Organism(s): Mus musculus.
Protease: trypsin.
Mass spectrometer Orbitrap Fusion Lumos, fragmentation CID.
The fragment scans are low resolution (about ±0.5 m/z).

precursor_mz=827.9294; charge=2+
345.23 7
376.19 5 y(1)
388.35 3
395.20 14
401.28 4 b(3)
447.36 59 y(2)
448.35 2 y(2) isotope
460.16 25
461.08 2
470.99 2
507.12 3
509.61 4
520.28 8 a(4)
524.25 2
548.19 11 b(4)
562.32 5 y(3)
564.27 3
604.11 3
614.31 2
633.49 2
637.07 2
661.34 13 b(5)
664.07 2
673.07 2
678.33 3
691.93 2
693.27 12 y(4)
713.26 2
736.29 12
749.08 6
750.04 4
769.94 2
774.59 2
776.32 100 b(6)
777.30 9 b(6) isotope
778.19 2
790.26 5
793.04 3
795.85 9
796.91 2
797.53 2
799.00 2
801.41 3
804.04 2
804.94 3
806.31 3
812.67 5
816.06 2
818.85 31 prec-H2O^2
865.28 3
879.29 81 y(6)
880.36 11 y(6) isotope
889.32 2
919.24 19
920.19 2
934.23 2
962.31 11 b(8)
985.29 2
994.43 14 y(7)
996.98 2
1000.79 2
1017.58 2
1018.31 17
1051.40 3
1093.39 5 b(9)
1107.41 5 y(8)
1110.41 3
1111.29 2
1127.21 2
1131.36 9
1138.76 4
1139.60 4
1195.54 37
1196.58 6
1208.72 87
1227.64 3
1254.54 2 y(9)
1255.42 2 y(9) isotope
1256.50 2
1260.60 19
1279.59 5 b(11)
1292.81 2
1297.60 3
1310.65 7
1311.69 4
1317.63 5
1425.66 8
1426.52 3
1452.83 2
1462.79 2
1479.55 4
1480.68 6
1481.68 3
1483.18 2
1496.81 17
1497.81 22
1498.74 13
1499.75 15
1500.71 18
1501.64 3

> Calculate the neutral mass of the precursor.
By the relation M = (m/z − 1.00728) × 2, M is 1653.844 Da.

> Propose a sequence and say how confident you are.
* [+229.1629]-GGGFLDGEMDAK[+229.1629], high

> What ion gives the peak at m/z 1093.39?
The ion observed at m/z 1093.39 is b(9). It represents the first 9 residues (GGGFLDGEM), charge 1+.

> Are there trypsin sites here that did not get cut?
None present.

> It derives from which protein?
CREB-regulated transcription coactivator 2 (Crtc2, Q3U182), residues 202 to 213.

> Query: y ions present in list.
y1, y2, y3, y4, y6, y7, y8 and y9.